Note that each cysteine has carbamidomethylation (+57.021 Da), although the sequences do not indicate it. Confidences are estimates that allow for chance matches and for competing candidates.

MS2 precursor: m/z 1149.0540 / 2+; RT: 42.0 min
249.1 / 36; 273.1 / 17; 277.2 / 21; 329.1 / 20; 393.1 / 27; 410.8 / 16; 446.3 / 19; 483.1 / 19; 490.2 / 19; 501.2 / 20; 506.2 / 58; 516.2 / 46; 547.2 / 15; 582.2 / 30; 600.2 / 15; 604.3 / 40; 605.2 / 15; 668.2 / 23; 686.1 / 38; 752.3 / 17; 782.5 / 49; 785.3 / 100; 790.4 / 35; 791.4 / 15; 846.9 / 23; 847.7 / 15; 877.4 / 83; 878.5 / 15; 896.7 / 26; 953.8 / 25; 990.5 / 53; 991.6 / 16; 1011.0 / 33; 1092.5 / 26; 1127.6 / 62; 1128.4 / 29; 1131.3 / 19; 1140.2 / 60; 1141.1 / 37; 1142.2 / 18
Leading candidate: IYNDVEGIEHHLSWNSIDR
Assignment confidence: confident, 99%
Modifications: none
Molecular formula: C101H149N29O33
Calculated mass: 2296.0873 Da
Cleavages seen: 11 of 18
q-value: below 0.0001
Taxon: Bacillus subtilis
Measured neutral mass: 2296.093 Da
Residues whose order the peaks leave open: N3-D4, G7-H10, S16-R19
Peak assignments: a2 (249.1), y2-NH3 (273.1), b2 (277.2), y4 (490.2), b4 (506.2), y5 (604.3), b5 (605.2), y13++ (782.5), y6 (790.4), y14++ (846.9), y7 (877.4), y7 isotope (878.5), y15++ (896.7), y8 (990.5), y8 isotope (991.6), y17++ (1011.0), y18++ (1092.5), y9 (1127.6), y9 isotope (1128.4), precursor-H2O++ (1140.2)

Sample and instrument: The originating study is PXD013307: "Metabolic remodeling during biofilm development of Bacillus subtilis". The sample was sourced from Bacillus subtilis subsp. subtilis NCIB 3610 = ATCC 6051 = DSM 10. The sample: strain: NCIB 3610; material: pellicle biofilm cells; time: 28 h. Enzyme: trypsin. For these spectra the fragmentation method was HCD. Fragment m/z values are accurate only to about 0.5.